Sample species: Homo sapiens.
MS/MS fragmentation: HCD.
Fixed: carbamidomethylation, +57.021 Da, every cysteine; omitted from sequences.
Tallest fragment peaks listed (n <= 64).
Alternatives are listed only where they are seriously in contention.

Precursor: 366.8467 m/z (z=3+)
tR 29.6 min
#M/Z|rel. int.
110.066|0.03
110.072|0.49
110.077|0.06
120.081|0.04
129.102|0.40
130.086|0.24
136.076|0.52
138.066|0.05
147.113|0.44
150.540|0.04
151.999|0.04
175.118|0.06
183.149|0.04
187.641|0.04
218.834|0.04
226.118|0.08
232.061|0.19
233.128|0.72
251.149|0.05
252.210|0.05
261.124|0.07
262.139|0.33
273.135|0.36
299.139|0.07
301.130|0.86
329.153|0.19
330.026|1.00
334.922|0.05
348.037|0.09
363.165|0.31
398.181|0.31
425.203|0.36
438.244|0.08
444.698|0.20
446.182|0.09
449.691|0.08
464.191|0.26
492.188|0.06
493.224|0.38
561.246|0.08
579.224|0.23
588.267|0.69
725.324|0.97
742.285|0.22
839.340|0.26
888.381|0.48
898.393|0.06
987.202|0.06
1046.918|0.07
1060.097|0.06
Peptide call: LPYHYYDK
Match confidence: 0.99
Mods: none | Monoisotopic mass: 1097.5182 Da | Explained intensity: 75% | Backbone bonds with an ion: 7 of 7 | Taxon: Homo sapiens | Residues the ladder does not order: none
Peak assignments:
  110.07 Imm-H
  129.10 y1-18
  130.09 y1-17
  136.08 Imm-Y
  147.11 y1
  183.15 a2
  233.13 int PY-28
  261.12 int PY
  262.14 y2
  273.14 int YH-28
  301.13 int YH
  329.15 y7^3
  363.17 y5^2
  398.18 int PYH
  425.20 y3
  444.70 y6^2
  464.19 int YHY
  493.22 y7^2
  561.25 int PYHY
  588.27 y4
  725.32 y5
  839.34 int PYHYYD
  888.38 y6